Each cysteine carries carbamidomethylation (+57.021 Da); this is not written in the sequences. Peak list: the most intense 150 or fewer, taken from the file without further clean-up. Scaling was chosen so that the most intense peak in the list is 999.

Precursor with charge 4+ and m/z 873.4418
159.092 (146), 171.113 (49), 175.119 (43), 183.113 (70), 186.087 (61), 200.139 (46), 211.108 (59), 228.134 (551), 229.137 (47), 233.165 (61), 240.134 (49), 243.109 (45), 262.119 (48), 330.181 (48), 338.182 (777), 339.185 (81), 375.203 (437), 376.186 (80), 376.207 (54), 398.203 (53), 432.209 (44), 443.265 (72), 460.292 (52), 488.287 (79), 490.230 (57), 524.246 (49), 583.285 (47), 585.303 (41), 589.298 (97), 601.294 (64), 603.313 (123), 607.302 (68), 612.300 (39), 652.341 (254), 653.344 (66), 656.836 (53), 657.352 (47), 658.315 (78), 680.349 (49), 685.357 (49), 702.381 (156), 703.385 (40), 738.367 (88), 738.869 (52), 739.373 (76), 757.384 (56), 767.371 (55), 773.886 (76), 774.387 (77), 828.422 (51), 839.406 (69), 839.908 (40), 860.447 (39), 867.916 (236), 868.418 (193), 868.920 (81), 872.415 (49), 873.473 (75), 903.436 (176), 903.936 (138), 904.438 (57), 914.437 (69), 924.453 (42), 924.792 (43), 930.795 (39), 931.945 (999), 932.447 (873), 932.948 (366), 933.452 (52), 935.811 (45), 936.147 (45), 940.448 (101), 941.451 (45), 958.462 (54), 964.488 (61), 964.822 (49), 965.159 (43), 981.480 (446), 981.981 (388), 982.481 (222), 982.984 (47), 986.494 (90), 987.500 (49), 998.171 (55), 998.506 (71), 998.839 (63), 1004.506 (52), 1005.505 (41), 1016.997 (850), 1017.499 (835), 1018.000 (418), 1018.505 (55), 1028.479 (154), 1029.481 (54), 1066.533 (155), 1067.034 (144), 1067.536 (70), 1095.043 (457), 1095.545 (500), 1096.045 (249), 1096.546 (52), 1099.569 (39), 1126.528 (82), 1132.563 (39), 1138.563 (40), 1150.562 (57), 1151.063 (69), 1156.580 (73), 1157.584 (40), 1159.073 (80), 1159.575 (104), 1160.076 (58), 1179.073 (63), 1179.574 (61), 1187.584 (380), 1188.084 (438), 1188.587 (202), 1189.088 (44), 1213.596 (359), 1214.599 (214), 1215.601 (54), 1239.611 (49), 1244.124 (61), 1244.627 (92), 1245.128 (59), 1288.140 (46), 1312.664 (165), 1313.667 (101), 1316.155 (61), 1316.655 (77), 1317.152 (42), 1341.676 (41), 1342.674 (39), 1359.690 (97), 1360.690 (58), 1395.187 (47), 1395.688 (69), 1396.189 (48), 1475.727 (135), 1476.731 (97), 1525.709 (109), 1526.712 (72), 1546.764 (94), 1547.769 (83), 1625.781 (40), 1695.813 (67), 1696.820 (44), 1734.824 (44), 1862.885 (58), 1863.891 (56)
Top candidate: LNFIDVGTGSLGQGVAVGAGMAYVGKNFDKADYR (99%)
Chemical formula: C155H240N42O48S | Calculated mass: 3489.7351 Da | Precursor error: +0.9 ppm | Intensity explained: 87% | Cleavages seen: 29 of 33 | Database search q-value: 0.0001 | Protein match: transketolase (Tkt, Q9VHN7) | Observed mass: 3489.738 Da
Fragment matches:
175.119 → y1
338.182 → y2
524.246 → y4
652.341 → y5
767.371 → y6
914.437 → y7
1028.479 → y8
1156.580 → y9
1213.596 → y10
607.302 → y10++
1312.664 → y11
656.836 → y11++
1475.727 → y12
738.367 → y12++
1546.764 → y13
773.886 → y13++
839.406 → y14++
1734.824 → y15
867.916 → y15++
903.436 → y16++
1862.885 → y17
931.945 → y17++
981.480 → y18++
1016.997 → y19++
1066.533 → y20++
1095.043 → y21++
1159.073 → y22++
1187.584 → y23++
1244.124 → y24++
1316.155 → y26++
1395.187 → y28++
228.134 → b2
375.203 → b3
488.287 → b4
603.313 → b5
702.381 → b6
860.447 → b8
1004.506 → b10
1359.690 → b14
1138.563 → y9-H2O
1150.562 → y22-NH3++
1179.073 → y23-NH3++
211.108 → b2-NH3
585.303 → b5-H2O
685.357 → b6-NH3
986.494 → b10-H2O
1099.569 → b11-H2O
1341.676 → b14-H2O
200.139 → a2
460.292 → a4
171.113 → internal LG
186.087 → internal GQ
243.109 → internal GQG
262.119 → internal NF
376.186 → internal FID
490.230 → internal NFID
229.137 → b2 iso1
339.185 → y2 iso1
376.207 → b3 iso1
653.344 → y5 iso1
703.385 → b6 iso1
738.869 → y12++ iso1
739.373 → y12++ iso2
774.387 → y13++ iso1
839.908 → y14++ iso1
868.418 → y15++ iso1
868.920 → y15++ iso2
903.936 → y16++ iso1
904.438 → y16++ iso2
932.447 → y17++ iso1
932.948 → y17++ iso2
933.452 → y17++ iso3
981.981 → y18++ iso1
982.481 → y18++ iso2
982.984 → y18++ iso3
987.500 → b10-H2O iso1
1005.505 → b10 iso1
1017.499 → y19++ iso1
1018.000 → y19++ iso2
1018.505 → y19++ iso3
1029.481 → y8 iso1
1067.034 → y20++ iso1
1067.536 → y20++ iso2
1095.545 → y21++ iso1
1096.045 → y21++ iso2
1096.546 → y21++ iso3
1151.063 → y22-NH3++ iso1
1157.584 → y9 iso1
1159.575 → y22++ iso1
1160.076 → y22++ iso2
1179.574 → y23-NH3++ iso1
1188.084 → y23++ iso1
1188.587 → y23++ iso2
1189.088 → y23++ iso3
1214.599 → y10 iso1
1215.601 → y10 iso2
1244.627 → y24++ iso1
1245.128 → y24++ iso2
1313.667 → y11 iso1
1316.655 → y26++ iso1
1317.152 → y26++ iso2
1342.674 → b14-H2O iso1
1360.690 → b14 iso1
1395.688 → y28++ iso1
1396.189 → y28++ iso2
1476.731 → y12 iso1
1547.769 → y13 iso1
1863.891 → y17 iso1

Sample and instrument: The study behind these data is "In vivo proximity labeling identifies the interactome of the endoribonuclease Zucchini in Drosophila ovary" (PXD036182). In terms of species, the sample is from Drosophila melanogaster. Ovaries lysed in SDS, acetone precipitated, urea denatured, reduced, alkylated, trypsin digested; biotinylated peptides enriched on streptavidin beads and eluted with acetonitrile/TFA; label-free LC-MS/MS on Orbitrap Eclipse. The protease here was trypsin. For these measurements the instrument was Orbitrap Eclipse and fragmentation was done by HCD.